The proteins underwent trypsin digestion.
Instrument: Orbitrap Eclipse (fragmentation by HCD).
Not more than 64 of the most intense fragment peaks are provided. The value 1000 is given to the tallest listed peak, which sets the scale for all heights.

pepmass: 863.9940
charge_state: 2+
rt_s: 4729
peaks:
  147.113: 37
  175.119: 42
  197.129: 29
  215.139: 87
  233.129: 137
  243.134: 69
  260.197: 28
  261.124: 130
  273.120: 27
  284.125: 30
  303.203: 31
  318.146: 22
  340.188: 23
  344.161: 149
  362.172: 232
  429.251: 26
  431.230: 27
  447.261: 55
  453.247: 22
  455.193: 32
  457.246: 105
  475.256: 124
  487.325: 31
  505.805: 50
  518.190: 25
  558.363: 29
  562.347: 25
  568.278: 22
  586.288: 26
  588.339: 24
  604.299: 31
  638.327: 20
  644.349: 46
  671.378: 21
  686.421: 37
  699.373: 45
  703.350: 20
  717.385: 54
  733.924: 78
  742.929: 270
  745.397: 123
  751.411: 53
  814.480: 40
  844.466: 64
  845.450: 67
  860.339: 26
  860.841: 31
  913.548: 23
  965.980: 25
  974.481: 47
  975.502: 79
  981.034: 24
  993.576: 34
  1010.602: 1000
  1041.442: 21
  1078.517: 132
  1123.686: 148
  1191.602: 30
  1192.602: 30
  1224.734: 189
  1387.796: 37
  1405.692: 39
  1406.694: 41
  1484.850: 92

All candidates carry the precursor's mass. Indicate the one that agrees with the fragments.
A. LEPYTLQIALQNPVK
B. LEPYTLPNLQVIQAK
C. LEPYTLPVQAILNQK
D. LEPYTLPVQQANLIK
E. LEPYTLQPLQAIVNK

Candidate D, LEPYTLPVQQANLIK. b and y ions matched: 14 for A, 16 for B, 16 for C, 19 for D and 14 for E.

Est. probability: 99%
Ions assigned:
ion	m/z
y(1)	147.113
y(2)	260.197
y(4)	487.325
y(5)	558.363
y(6)	686.421
y(7)	814.480
y(8)	913.548
y(9)	1010.602
y(9)^2	505.805
y(10)	1123.686
y(10)^2	562.347
y(11)	1224.734
y(12)	1387.796
y(13)	1484.850
y(13)^2	742.929
b(2)	243.134
b(3)	340.188
b(5)	604.299
b(6)	717.385
y(9)-NH3	993.576
y(13)-H2O^2	733.924
b(5)-H2O	586.288
b(6)-H2O	699.373
a(2)	215.139
internal PV	197.129
internal PY-CO	233.129
internal PY	261.124
internal PYT-H2O	344.161
internal PYT	362.172
internal PVQQ	453.247
internal PYTL	475.256
internal PVQQAN	638.327
internal PYTLPV	671.378